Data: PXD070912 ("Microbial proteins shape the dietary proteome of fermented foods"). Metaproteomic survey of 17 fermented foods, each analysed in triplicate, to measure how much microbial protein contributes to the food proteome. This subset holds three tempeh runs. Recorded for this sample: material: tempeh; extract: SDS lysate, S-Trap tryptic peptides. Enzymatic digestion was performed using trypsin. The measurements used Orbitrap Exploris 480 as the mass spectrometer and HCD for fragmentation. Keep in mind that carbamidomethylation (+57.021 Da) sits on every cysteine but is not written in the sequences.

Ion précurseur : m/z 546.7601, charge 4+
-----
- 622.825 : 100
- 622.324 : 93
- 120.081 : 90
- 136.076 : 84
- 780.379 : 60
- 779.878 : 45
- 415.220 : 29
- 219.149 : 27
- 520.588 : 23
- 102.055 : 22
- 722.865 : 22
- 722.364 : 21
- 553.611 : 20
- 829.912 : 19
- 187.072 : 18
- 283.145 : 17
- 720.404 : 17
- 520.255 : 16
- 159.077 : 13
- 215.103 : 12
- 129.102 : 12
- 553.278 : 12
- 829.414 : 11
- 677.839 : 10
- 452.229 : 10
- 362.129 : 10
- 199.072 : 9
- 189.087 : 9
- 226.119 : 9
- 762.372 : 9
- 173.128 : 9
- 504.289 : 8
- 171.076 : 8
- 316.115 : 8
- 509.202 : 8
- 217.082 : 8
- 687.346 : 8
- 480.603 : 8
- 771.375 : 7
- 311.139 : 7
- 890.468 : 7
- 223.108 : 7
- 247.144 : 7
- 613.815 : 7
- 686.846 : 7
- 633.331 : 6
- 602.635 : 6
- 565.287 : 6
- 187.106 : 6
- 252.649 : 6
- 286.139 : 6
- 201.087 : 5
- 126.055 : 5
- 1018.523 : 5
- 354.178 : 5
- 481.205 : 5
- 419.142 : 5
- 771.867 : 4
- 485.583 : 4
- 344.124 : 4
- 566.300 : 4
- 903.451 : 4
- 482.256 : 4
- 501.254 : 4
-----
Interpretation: ESYFVDAQ[Deamidated]PQQKEEGSKGR
Assignment confidence: likely
Next best: ESYFVDAQPQ[Deamidated]QKEEGSKGR (long shot)
Too few site-determining ions to place the modification firmly.
Observed mass: 2183.011 Da
Fragment matches, assuming the first: y(11)(2+) iso1 at 622.825, y(11)(2+) at 622.324, immonium F at 120.081, immonium Y at 136.076, y(14)(2+) iso1 at 780.379, y(14)(2+) at 779.878, y(11)(3+) at 415.220, FV-28 internal at 219.149, y(14)(3+) iso1 at 520.588, a(1) at 102.055, y(13)(2+) iso1 at 722.865, y(13)(2+) at 722.364, y(15)(3+) iso1 at 553.611, y(15)(2+) iso1 at 829.912, DA internal at 187.072, YF-28 internal at 283.145, y(14)(3+) at 520.255, DA-28 internal at 159.077, VD internal at 215.103, y(15)(3+) at 553.278, y(15)(2+) at 829.414, y(12)-18(2+) at 677.839, b(2)-18 at 199.072, a(2) at 189.087, PQ internal at 226.119, y(7) at 762.372, y(5) at 504.289, DAQ[Deamidated] internal at 316.115, b(4)-18 at 509.202, b(2) at 217.082, y(12)(2+) iso1 at 687.346, YF internal at 311.139, y(8) at 890.468, FV internal at 247.144, y(11)-17(2+) at 613.815, y(12)(2+) at 686.846, y(6) at 633.331, y(10)-17(2+) at 565.287, VD-28 internal at 187.106, y(5)(2+) at 252.649, VDA internal at 286.139, AQ[Deamidated] internal at 201.087, y(9) at 1018.523, PQQ internal at 354.178, y(9)-17(2+) at 501.254